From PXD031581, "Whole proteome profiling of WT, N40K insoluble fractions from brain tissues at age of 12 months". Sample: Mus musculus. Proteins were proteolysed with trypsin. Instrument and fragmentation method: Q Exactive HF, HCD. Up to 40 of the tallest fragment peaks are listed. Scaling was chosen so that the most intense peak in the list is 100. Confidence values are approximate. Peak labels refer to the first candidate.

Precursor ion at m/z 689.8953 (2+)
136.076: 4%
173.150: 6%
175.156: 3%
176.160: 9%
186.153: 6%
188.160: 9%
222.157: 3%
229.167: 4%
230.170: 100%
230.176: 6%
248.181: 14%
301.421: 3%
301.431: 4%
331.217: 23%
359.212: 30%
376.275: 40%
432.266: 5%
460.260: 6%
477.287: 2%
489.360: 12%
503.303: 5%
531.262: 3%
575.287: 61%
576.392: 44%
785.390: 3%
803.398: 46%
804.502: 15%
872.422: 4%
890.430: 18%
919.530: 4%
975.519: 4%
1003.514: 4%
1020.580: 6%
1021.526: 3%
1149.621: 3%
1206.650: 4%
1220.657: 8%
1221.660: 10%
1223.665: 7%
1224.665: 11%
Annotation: 376.28 is y1; 489.36 is y2; 576.39 is y3; 804.50 is y5; 919.53 is y6; 1020.58 is y7; 359.21 is b1; 460.26 is b2; 575.29 is b3; 803.40 is b5; 890.43 is b6; 1003.51 is b7; 785.39 is b5-H2O; 872.42 is b6-H2O; 331.22 is a1; 432.27 is a2; 975.52 is a7; 230.17 is tag ion
Candidates, best first:
1. [TMT6plex]-ETDLDSLK[TMT6plex] 99%
Monoisotopic mass: 1377.7757 Da | Mass error: +0.2 ppm | Share of listed intensity explained: 77% | Bonds covered: 6 of 7 | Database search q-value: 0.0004 | Measured neutral mass: 1377.776 Da | Order taken from the database: L4-D5